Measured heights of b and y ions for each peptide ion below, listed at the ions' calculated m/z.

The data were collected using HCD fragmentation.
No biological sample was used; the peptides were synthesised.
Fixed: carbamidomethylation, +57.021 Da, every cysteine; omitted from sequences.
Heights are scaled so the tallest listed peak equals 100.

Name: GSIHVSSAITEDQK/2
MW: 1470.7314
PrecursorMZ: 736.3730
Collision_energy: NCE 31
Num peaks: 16
147.113 22 y1
258.145 27 b3
275.171 37 y2
390.198 25 y3
395.204 67 b4
494.272 52 b5
519.241 9 y4
607.804 56 y11^2+
620.289 30 y5
739.373 9 b8
804.410 9 y7
852.457 20 b9
891.442 8 y8
978.474 100 y9
1077.542 55 y10
1197.575 22 b12

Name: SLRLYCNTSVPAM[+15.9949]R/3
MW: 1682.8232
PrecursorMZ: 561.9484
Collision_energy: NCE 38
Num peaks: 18
175.119 26 y1
201.123 5 b2
245.626 34 y4^2+
322.154 2 y2
357.224 17 b3
393.191 12 y3
397.205 3 b6^2+
470.309 12 b4
490.244 100 y4
504.750 3 b8^2+
589.313 14 y5
633.372 38 b5
676.345 19 y6
777.392 3 y7
793.403 21 b6
907.445 22 b7
1008.493 3 b8
1095.525 7 b9

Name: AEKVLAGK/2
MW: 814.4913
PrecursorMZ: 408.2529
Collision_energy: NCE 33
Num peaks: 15
147.113 100 y1
201.087 23 b2
204.134 56 y2
244.166 6 y5^2+
275.171 64 y3
308.213 14 y6^2+
329.182 7 b3
372.734 6 y7^2+
388.255 63 y4
428.250 15 b4
487.324 61 y5
541.334 10 b5
612.372 4 b6
615.419 58 y6
744.461 12 y7

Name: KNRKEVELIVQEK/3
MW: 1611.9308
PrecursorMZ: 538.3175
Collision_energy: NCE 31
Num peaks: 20
147.113 31 y1
276.155 31 y2
328.696 15 b5^2+
378.230 46 b6^2+
404.214 23 y3
442.751 77 b7^2+
499.293 100 b8^2+
503.282 77 y4
555.835 92 b9^2+
605.369 69 b10^2+
616.366 69 y5
656.384 8 b5
669.399 31 b11^2+
729.451 54 y6
733.920 31 b12^2+
742.925 54 y12^2+
755.452 8 b6
858.493 31 y7
884.495 8 b7
957.562 8 y8

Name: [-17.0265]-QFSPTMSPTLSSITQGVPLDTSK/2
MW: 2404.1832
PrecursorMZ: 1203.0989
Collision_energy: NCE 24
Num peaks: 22
234.145 4 y2
450.219 5 y4
544.240 10 b5
660.356 100 y6
675.281 8 b6
759.425 3 y7
762.313 15 b7
816.446 11 y8
822.446 8 y16^2+
865.962 3 y17^2+
1030.533 12 y20^2+
1045.552 11 y10
1073.497 8 b10
1074.049 4 y21^2+
1158.636 7 y11
1160.529 8 b11
1245.668 10 y12
1332.701 14 y13
1445.785 3 y14
1643.885 15 y16
1646.773 4 b16
1730.917 10 y17

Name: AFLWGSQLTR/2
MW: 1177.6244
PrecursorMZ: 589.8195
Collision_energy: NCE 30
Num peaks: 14
175.119 4 y1
219.113 55 b2
276.167 4 y2
332.197 18 b3
389.251 3 y3
424.225 8 y7^2+
480.767 5 y8^2+
517.309 5 y4
518.276 5 b4
575.298 1 b5
604.341 11 y5
661.363 98 y6
847.442 100 y7
960.526 32 y8

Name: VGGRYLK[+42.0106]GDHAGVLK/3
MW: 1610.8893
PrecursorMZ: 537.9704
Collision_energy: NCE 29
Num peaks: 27
147.113 31 y1
157.097 4 b2
260.197 10 y2
312.695 13 y6^2+
370.220 3 b4
398.719 5 y8^2+
408.740 5 b7^2+
416.287 6 y4
483.772 4 y9^2+
487.324 12 y5
494.764 1 b9^2+
563.294 18 b10^2+
598.812 22 b11^2+
621.846 1 y11^2+
624.383 8 y6
627.323 81 b12^2+
646.367 8 b6
676.857 99 b13^2+
728.407 13 y13^2+
733.399 45 b14^2+
739.410 4 y7
756.918 100 y14^2+
796.431 14 y8
816.473 5 b7
873.494 4 b8
966.537 4 y9
988.521 14 b9

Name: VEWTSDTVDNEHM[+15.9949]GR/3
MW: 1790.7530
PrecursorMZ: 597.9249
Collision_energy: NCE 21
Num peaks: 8
229.118 42 b2
415.198 5 b3
437.677 1 y7^2+
537.735 3 y9^2+
595.249 6 y10^2+
689.289 31 y12^2+
782.328 100 y13^2+
846.850 8 y14^2+

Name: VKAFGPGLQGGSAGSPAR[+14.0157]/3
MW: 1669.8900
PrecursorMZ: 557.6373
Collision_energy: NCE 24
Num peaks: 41
179.116 3 y3^2+
189.135 2 y1
222.632 2 y4^2+
228.171 12 b2
286.661 3 y6^2+
299.208 3 b3
330.177 5 y7^2+
357.224 23 y3
358.688 2 y8^2+
385.732 6 b8^2+
387.199 3 y9^2+
444.257 16 y4
446.276 9 b4
449.761 14 b9^2+
451.228 15 y10^2+
478.272 5 b10^2+
501.278 100 y5
503.298 7 b5
506.782 5 b11^2+
507.770 1 y11^2+
550.298 13 b12^2+
572.315 44 y6
584.807 19 y13^2+
585.817 10 b13^2+
613.318 29 y14^2+
614.328 4 b14^2+
657.372 9 b7
657.844 4 b15^2+
659.347 20 y7
686.852 7 y15^2+
716.369 18 y8
722.371 11 y16^2+
770.456 26 b8
773.390 61 y9
786.418 6 y17^2+
898.515 13 b9
901.449 6 y10
955.536 5 b10
1012.557 6 b11
1071.554 2 y12
1099.589 4 b12